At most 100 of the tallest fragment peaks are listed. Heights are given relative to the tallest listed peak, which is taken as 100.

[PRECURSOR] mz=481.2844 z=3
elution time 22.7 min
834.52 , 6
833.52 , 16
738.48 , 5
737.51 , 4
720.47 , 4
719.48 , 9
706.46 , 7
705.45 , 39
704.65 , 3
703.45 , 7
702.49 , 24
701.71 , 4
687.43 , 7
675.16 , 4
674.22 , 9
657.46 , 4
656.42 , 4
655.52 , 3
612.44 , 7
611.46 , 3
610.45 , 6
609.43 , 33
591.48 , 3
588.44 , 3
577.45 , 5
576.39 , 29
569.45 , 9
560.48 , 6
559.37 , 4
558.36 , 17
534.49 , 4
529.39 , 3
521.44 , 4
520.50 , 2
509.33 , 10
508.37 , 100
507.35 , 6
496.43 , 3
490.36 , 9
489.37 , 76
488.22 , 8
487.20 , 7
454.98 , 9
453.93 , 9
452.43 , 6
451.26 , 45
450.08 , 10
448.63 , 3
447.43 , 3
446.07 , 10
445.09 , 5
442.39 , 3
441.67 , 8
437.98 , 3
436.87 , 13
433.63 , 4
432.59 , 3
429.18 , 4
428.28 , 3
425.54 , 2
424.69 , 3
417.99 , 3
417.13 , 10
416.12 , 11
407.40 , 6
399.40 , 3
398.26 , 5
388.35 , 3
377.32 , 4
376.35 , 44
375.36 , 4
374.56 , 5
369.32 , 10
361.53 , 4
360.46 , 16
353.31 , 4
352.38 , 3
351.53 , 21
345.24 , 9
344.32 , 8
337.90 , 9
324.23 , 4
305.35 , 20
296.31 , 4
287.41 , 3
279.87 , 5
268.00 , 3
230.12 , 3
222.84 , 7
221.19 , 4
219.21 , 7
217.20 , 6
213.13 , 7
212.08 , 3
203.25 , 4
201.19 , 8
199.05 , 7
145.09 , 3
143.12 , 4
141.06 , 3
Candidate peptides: {"[+304.2054]-AISEQTGK[+304.2054]": "secure"}
PTMs: an iTRAQ 8-plex tag on the N-terminus and an iTRAQ 8-plex tag on K8 | Elemental formula: C48[13C]14H108N16[15N]2O20 | Monoisotopic mass: 1440.8398 Da | Error: -5.8 ppm | Explained intensity: 54% | Bonds covered: 7 of 7 | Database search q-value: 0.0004 | Observed mass: 1440.831 Da
Peaks accounted for:
ion	m/z
y3^2	305.35
b4-H2O^2	344.32
y4-H2O^2	360.46
y4^2	369.32
b1	376.35
b1 13C	377.32
y1	451.26
y1 13C	452.43
b2	489.37
y2	508.37
y2 13C	509.33
b3-H2O	558.36
b3-H2O 13C	559.37
b3	576.39
b3 13C	577.45
y3	609.43
y3 13C	610.45
b4	705.45
b4 13C	706.46
y4-H2O	719.48
y4	737.51
b5	833.52
b5 13C	834.52

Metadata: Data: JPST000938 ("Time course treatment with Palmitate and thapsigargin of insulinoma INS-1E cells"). Sample from Rattus rattus. Recorded for this sample: material: INS-1E insulinoma cells; strain: INS-1E. Protease used: trypsin. How were the spectra acquired? On LTQ Orbitrap Velos, using CID. MS2 resolution: low (0.5 m/z tolerance).